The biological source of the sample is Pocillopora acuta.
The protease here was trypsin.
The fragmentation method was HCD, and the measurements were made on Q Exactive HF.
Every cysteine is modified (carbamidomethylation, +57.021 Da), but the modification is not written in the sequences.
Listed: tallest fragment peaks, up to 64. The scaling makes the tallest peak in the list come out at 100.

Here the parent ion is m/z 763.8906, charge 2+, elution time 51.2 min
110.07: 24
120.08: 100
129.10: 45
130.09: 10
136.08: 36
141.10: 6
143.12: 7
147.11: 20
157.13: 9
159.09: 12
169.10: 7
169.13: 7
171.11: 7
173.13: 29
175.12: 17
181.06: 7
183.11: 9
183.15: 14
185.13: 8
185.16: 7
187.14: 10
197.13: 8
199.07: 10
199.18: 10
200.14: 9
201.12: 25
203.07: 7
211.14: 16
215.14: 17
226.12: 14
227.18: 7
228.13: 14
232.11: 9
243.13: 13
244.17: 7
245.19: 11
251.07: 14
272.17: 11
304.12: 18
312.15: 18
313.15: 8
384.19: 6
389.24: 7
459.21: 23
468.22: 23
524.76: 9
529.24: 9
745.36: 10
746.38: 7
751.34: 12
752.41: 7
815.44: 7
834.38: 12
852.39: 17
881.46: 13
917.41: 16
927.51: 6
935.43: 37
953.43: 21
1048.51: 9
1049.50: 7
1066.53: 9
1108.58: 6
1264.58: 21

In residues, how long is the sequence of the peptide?
Peptide length = 14 residues.

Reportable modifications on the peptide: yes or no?
Modifications to report: none.

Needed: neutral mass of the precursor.
1525.767 Da, the result of (m/z minus 1.00728) times 2.

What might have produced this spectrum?
- APQSYGFTTIESIL	confident

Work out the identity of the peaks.
245.19 = y2, 169.10 = b2, 384.19 = b4, 751.34 = b7, 852.39 = b8, 953.43 = b9, 1066.53 = b10, 227.18 = y2-H2O, 529.24 = b5-H2O, 834.38 = b8-H2O, 935.43 = b9-H2O, 1048.51 = b10-H2O, 1049.50 = b10-NH3, 1264.58 = b12-H2O, 141.10 = a2, 313.15 = int PQS, 120.08 = imm(F), 136.08 = imm(Y)

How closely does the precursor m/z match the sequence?
From the calculated m/z, 763.8905, an error of +0.1 ppm follows.

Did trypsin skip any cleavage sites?
None present.

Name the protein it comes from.
Opine dehydrogenase domain-containing protein (pdam_00022163, A0A3M6UWH6, Pocillopora damicornis), residues 388 to 401 (shared; other genes: 1).

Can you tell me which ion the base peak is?
Ion imm(F) is the peak at m/z 120.08: the immonium ion of phenylalanine.